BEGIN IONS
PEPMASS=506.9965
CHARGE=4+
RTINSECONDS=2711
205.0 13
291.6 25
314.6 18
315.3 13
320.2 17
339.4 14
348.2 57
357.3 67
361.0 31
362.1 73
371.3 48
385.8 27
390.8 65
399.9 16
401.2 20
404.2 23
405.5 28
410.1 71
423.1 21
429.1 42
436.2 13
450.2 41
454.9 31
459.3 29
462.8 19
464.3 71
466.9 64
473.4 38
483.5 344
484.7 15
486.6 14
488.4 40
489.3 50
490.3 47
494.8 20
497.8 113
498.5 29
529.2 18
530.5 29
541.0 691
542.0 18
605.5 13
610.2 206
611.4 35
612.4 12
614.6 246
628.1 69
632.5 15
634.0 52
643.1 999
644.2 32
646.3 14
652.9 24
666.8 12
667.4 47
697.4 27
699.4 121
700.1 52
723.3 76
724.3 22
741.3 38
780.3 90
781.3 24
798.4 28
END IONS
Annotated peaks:
y8^2: 483.5
y9^2 +D: 541.0
y10^2 +F: 614.6
y11^2 +G: 643.1
y12^2 +L: 699.4
b6: 741.3
b7 +G: 798.4
b5-H2O: 610.2
b6-H2O: 723.3
b7-H2O: 780.3
b5-H2O+i: 611.4
ID: Q[+0.9840]M[+15.9949]HDVLGFDGVRPAYFR [85%]
PTMs: deamidation on Q1 and oxidation on M2
Formula: C91H133N25O26S
Precursor mass error: -0.3 ppm
Matched intensity: 61%
Bonds covered: 5 of 16
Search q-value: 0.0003
Order not fixed by the main ion series: Q1-V5, G10-R17

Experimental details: The sample was obtained from Verticillium longisporum. Recorded for this sample: strain: Vl43; material: culture supernatant (exoproteome); medium: simulated xylem medium; time: 4 days in test medium after 4 days pre-culture. Proteolysis was carried out with trypsin. The instrument in this experiment was LTQ Orbitrap Velos; ions were fragmented by CID. Low-resolution MS/MS; allow 0.5 m/z on fragment masses.